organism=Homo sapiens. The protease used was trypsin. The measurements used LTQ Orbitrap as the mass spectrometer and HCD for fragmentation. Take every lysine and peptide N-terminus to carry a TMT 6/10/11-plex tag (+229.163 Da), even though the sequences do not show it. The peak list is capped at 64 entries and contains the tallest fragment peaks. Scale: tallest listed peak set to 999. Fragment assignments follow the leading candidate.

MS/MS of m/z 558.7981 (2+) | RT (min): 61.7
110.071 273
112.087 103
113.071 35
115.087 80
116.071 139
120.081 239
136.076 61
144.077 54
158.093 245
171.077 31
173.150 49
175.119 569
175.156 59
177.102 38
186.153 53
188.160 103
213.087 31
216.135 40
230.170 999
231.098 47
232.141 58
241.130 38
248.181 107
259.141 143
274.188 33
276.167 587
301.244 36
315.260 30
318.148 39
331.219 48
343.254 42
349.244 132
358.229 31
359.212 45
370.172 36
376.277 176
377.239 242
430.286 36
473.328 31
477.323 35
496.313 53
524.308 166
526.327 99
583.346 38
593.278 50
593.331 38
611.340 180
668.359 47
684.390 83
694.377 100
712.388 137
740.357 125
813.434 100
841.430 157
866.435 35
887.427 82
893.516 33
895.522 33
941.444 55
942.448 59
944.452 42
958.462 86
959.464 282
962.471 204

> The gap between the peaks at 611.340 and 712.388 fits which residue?
A difference of 101.048 is observed; it matches threonine (T), residue mass 101.048.

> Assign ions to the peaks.
112.087 [R-NH3 immonium], 120.081 [F immonium], 158.093 [y1-NH3], 175.119 [y1], 213.087 [TE-H2O internal], 230.170 [intact tag], 231.098 [TE internal], 259.141 [y2-NH3], 276.167 [y2], 349.244 [a1], 377.239 [b1], 496.313 [a2], 524.308 [b2], 583.346 [a3], 593.331 [b3-H2O], 611.340 [b3], 684.390 [a4], 694.377 [b4-H2O], 712.388 [b4], 740.357 [y6], 813.434 [a5], 841.430 [b5]

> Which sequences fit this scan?
FFSTETR
Estimated probability: 0.99

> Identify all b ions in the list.
b1, b2, b3, b4 and b5.